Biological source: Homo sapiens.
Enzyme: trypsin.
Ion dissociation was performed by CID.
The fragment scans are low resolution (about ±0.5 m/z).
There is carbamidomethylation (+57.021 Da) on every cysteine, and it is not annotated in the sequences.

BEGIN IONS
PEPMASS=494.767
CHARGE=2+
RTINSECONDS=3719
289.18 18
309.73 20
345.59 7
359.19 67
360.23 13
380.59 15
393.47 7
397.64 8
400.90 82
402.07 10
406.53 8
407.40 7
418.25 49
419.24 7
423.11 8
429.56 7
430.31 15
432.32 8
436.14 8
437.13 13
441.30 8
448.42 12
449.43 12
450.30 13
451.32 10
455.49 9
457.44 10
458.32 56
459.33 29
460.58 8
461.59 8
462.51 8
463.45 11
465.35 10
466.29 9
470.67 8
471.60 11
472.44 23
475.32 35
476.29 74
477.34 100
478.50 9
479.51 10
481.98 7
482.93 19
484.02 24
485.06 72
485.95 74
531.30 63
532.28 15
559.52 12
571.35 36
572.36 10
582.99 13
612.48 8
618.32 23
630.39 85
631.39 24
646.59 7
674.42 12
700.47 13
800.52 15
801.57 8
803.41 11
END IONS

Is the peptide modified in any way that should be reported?
Affirmative: acetylation on K3.

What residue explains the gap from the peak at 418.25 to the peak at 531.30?
The interval measures 113.05 and matches leucine or isoleucine (L/I), residue mass 113.08.

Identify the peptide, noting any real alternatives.
GMK[+42.0106]VIENR (0.90)

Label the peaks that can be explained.
y2 = 289.18, y3 = 418.25, y4 = 531.30, y5 = 630.39, y6 = 800.52, y6(2+) = 400.90, b3 = 359.19, b4 = 458.32, b5 = 571.35, b6 = 700.47, b4-NH3 = 441.30, p-H2O(2+) = 485.95, b3 iso1 = 360.23, y3 iso1 = 419.24, y4 iso1 = 532.28, b5 iso1 = 572.36, y5 iso1 = 631.39, y6 iso1 = 801.57

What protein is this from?
Tropomyosin beta chain (TPM2, P07951), residues 126 to 133 (other genes whose proteins hold it: 2).